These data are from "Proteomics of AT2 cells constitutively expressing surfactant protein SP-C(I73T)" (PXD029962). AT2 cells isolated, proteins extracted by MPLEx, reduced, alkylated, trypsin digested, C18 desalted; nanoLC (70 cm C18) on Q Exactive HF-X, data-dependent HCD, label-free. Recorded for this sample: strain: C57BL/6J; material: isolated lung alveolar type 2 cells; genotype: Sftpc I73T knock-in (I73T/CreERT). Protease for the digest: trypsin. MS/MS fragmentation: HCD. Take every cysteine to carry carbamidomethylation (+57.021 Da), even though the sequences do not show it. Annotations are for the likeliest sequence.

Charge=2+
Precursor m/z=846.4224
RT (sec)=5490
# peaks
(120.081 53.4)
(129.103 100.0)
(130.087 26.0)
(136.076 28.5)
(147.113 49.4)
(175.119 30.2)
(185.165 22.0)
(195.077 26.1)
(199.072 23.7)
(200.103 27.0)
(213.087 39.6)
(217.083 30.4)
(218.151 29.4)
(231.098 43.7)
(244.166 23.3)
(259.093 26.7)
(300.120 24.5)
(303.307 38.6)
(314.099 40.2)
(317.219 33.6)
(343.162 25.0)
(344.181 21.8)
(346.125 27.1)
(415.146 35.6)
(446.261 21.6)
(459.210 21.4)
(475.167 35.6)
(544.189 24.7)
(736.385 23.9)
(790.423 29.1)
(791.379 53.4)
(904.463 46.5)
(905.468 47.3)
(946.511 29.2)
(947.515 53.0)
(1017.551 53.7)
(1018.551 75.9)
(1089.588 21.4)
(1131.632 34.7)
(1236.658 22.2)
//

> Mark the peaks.
147.113 y1 +K; 218.151 y2 +A; 317.219 y3 +V; 446.261 y4 +E; 791.379 y7 +SEE; 904.463 y8 +L; 1017.551 y9 +L; 129.103 y1-H2O; 130.087 y1-NH3; 736.385 y13-H2O^2+; 314.099 b3-H2O; 415.146 b4-H2O; 544.189 b5-H2O; 344.181 int. TEL; 346.125 int. SEE; 459.210 int. LSEE; 475.167 int. SEEE; 905.468 y8 isotope

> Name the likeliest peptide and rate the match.
DSETELLLSEEEVAK (prob. 0.90)

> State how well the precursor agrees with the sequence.
We calculate m/z 846.4147, so the error is +9.1 ppm.